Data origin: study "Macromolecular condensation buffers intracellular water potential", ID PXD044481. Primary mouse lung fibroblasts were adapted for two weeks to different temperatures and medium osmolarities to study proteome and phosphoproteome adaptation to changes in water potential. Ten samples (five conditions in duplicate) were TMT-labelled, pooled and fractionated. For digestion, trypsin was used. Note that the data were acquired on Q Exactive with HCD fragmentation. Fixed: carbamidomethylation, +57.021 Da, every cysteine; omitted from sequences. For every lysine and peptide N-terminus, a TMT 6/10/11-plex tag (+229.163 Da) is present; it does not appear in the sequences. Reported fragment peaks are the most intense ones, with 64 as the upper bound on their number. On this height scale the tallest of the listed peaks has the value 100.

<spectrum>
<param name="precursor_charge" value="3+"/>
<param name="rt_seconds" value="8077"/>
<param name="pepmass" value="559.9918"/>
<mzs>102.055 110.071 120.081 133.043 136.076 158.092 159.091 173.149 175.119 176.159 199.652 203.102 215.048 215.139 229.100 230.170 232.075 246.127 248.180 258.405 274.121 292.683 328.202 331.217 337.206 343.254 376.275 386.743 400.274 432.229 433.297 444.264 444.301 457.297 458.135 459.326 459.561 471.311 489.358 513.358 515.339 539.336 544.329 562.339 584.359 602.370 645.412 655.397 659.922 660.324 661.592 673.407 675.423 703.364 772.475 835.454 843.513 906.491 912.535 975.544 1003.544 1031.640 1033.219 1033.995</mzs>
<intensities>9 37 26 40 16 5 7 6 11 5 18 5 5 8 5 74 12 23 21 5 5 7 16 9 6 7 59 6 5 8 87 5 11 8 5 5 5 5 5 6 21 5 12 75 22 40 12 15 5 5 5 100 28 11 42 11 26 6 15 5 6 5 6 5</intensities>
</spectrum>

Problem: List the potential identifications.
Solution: TLASAVACLEGK
Estimated confidence: very high, 99%

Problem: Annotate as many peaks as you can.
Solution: y1 (376.275), y2 (433.297), y3 (562.339), y4 (675.423), y5 (835.454), y6 (906.491), b1 (331.217), b2 (444.301), b3 (515.339), b4 (602.370), b5 (673.407), b6 (772.475), b7 (843.513), b8 (1003.544), y3-H2O (544.329), b4-H2O (584.359), b5-H2O (655.397), a5 (645.412), a8 (975.544), int. AC (232.075), int. CL-CO (246.127), int. CL (274.121), Imm-E (102.055), Imm-C(cam) (133.043), whole tag (230.170)

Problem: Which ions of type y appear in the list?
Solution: y1, y2, y3, y4, y5 and y6.

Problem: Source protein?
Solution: BRCA1-associated protein (Brap, Q99MP8), residues 40 to 51.

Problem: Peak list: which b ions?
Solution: b1, b2, b3, b4, b5, b6, b7 and b8.